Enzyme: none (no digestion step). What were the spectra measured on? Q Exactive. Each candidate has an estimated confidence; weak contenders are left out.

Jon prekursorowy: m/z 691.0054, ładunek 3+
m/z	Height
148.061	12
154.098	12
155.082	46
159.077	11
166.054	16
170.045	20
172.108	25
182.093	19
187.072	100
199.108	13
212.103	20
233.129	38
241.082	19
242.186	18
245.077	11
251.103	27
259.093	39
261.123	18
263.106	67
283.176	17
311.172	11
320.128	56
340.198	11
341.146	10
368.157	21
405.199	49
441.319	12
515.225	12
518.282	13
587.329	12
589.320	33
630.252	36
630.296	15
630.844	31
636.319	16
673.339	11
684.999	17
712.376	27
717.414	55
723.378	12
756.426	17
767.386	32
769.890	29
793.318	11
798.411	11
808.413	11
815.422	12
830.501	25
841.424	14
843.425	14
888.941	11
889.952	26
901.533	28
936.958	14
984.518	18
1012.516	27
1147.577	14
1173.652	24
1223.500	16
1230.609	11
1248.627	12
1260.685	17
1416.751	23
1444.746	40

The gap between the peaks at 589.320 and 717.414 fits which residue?
The peaks are 128.094 apart, matching lysine (K) with residue mass 128.095.

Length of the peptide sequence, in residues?
19 amino acid residues.

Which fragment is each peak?
mz,ion
148.061,y1
405.199,y3
518.282,y4
589.320,y5
717.414,y6
830.501,y7
901.533,y8
1173.652,y11
587.329,y11++
1260.685,y12
630.844,y12++
712.376,y13++
769.890,y14++
843.425,y15++
259.093,y2-H2O
182.093,b2-H2O
368.157,b4-H2O
515.225,b5-H2O
630.252,b6-H2O
793.318,b7-H2O
1223.500,b12-H2O
172.108,a2
684.999,precursor-H2O+++
441.319,int. KALK

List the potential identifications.
QAGEFDYSGSQAIKALKEE
Assignment confidence: near certain

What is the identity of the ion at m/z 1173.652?
m/z 1173.652 is y11: the last 11 residues (GSQAIKALKEE), charge 1+.

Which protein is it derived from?
Multifunctional protein CAD (Cad, B2RQC6, Mus musculus), residues 408 to 426.

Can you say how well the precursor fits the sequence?
With a calculated m/z of 691.0041, the error comes to +1.8 ppm.

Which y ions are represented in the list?
y1, y3, y4, y5, y6, y7, y8, y11, y12, y13, y14 and y15.